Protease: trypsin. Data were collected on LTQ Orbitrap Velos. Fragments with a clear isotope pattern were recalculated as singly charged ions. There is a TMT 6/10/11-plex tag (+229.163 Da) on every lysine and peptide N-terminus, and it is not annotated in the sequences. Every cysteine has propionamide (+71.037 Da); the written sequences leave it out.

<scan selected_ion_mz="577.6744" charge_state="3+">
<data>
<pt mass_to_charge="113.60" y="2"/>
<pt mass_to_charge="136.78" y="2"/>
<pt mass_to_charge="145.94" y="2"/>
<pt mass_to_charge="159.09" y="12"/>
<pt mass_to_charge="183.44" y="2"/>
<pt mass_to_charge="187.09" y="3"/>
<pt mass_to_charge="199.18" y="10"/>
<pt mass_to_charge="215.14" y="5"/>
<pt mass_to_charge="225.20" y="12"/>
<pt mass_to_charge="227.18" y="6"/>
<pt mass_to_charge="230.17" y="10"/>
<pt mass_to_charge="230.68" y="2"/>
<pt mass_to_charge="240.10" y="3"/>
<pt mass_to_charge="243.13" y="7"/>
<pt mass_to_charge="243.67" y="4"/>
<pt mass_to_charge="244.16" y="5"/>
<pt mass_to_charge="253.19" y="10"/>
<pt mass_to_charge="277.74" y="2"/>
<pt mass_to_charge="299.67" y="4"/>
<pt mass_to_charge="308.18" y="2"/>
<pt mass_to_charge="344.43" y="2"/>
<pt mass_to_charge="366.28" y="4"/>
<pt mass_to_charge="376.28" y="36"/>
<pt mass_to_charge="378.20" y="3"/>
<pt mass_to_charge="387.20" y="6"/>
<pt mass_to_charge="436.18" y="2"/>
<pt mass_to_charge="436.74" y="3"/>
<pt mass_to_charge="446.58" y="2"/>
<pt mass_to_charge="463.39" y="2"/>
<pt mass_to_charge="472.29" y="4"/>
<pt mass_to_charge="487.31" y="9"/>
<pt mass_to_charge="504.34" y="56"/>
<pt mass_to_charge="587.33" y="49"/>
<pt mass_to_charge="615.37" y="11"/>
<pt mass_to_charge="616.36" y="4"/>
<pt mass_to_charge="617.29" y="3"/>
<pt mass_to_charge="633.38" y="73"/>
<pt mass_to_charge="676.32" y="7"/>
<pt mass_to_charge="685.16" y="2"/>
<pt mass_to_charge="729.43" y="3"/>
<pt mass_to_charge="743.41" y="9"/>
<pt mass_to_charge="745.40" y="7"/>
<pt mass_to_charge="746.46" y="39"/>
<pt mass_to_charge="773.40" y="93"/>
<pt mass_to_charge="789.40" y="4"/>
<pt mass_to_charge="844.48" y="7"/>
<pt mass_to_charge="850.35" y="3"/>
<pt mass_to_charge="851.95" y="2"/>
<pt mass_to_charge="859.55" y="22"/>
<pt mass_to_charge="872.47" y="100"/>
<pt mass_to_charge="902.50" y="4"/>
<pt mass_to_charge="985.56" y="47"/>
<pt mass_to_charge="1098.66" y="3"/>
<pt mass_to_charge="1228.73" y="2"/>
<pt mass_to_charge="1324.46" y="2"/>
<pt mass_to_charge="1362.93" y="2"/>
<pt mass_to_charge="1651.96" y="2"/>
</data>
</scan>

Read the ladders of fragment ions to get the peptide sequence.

Taking the precursor at m/z 577.6744 with its charge of 3+, we get a neutral mass of 1730.001 Da.

y-ion series, C-terminus onward, starting at 19.018 (water plus a proton):
y1 376.28: +357.26 = K(+229.16)
y2 504.34: +128.06 = Q
y3 633.38: +129.04 = E
y4 746.46: +113.08 = L/I
y5 859.55: +113.09 = L/I
Gap between the last y ion and the whole peptide (MH+): 871.46 = a gap, not read here

From the N-terminus, the b series, with one proton (1.007) as its origin:
b ion 587.33: +586.32 = a gap, not read here
b ion 773.40: +186.07 = W
b ion 872.47: +99.07 = V
b ion 985.56: +113.09 = L/I

Putting the steps together: [586.32]WVLLEQK. This is not a full sequence. I and L are not distinguished.

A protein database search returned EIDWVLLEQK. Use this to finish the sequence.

(+229.16)-EID weighs 586.317, for the gap of 586.32.
The peptide's calculated mass is 1730.002 Da.

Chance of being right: 99%
Ion assignments: 872.47 b5, 773.40 b4, 633.38 y3, 504.34 y2, 587.33 b3, 985.56 b6, 746.46 y4, 376.28 y1, 859.55 y5, 159.09 W immonium, 615.37 y3-H2O, 199.18 internal LL-CO, 230.17 tag ion, 487.31 y2-NH3, 243.13 internal LE, 844.48 a5, 227.18 internal LL, 244.16 y2-NH3 2+, 215.14 internal LE-CO, 616.36 y3-NH3, 729.43 y4-NH3